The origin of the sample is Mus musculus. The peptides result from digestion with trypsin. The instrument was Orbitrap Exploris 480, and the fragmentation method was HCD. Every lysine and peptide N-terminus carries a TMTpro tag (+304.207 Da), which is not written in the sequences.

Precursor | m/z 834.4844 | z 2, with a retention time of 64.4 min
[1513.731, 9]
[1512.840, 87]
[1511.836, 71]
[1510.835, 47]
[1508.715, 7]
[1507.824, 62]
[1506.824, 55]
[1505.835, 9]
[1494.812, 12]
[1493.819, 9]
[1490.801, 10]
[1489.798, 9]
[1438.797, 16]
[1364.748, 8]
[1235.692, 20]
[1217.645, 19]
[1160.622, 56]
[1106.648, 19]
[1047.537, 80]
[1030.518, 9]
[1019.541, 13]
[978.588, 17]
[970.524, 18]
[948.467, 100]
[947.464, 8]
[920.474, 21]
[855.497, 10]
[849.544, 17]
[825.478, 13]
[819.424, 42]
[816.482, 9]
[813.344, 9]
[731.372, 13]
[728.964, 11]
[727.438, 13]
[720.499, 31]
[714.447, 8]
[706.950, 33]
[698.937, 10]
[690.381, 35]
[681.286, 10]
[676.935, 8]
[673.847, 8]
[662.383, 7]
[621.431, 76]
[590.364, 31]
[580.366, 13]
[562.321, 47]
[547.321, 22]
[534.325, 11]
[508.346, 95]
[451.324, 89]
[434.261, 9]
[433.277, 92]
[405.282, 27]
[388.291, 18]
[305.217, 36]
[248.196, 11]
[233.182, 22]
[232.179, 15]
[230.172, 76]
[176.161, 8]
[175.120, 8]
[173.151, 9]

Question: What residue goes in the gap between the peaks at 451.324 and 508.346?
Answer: Gap 57.022: glycine (G), residue mass 57.021.

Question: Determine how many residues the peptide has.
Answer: The peptide is 9 residues long.

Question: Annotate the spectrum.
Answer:
451.32: y1+
508.35: y2+
621.43: y3+
720.50: y4+
849.54: y5+
978.59: y6+
1106.65: y7+
1235.69: y8+
433.28: b1+
562.32: b2+
690.38: b3+
819.42: b4+
948.47: b5+
1047.54: b6+
1160.62: b7+
1217.65: b8+
1030.52: b6-NH3+
405.28: a1+
534.33: a2+
662.38: a3+
920.47: a5+
1019.54: a6+
825.48: precursor-H2O++
305.22: tag ion

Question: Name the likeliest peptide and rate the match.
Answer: QEQEEVLGK (prob. 0.99)

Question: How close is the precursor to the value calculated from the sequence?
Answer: Error in ppm: +9.3 (calculated m/z 834.4766).

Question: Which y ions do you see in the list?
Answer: y1, y2, y3, y4, y5, y6, y7 and y8.

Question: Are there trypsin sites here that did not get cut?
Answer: No missed sites.